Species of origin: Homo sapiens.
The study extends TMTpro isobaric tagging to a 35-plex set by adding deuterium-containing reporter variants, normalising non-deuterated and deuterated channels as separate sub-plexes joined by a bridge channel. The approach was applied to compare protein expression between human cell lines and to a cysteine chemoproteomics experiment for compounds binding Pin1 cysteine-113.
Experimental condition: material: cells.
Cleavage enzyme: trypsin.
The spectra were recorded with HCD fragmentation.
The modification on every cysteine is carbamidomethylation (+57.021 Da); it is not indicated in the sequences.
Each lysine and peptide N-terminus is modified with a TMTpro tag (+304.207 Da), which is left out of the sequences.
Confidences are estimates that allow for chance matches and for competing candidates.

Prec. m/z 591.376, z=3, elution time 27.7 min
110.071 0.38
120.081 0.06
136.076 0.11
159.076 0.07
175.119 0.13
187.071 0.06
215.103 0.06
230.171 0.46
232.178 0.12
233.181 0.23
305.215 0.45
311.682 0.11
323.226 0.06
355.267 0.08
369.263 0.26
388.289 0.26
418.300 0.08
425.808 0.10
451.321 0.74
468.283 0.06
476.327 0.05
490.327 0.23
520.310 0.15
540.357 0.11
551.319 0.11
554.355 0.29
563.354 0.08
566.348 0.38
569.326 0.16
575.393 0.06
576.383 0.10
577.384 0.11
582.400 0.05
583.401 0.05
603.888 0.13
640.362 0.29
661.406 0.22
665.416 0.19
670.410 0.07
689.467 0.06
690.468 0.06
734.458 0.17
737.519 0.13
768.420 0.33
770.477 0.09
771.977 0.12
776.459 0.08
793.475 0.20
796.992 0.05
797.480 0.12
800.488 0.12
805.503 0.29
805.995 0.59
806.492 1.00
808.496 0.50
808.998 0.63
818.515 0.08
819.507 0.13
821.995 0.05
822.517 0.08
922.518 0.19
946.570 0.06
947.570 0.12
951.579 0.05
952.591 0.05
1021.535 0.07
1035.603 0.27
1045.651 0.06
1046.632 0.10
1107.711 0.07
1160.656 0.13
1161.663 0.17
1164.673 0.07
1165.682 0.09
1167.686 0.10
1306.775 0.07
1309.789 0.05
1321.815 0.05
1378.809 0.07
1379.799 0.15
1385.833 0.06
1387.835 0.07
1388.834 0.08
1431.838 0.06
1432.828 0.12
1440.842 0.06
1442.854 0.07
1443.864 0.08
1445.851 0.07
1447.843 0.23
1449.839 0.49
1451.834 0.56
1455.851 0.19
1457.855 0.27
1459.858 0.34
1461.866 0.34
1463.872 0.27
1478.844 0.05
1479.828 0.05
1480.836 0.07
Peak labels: 305.215: whole tag | 369.263: b1^2 | 425.808: b2^2 | 451.321: y1 | 490.327: b3^2 | 554.355: b4^2 | 566.348: y2 | 603.888: b5^2 | 661.406: b6^2 | 665.416: y3 | 737.519: b1 | 793.475: y4 | 922.518: y5 | 1035.603: y6 | 1107.711: b4
Candidate peptides: {"KIEQVDK": "99%"}
Mods: only the fixed ones
Intensity explained: 22%
Bonds covered: 6 of 6
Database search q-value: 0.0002
Source protein: Nucleolar protein 58 (NOP58, Q9Y2X3)
Protein positions: 444-450
Neutral mass: 1771.106 Da
Order not shown by the fragments: none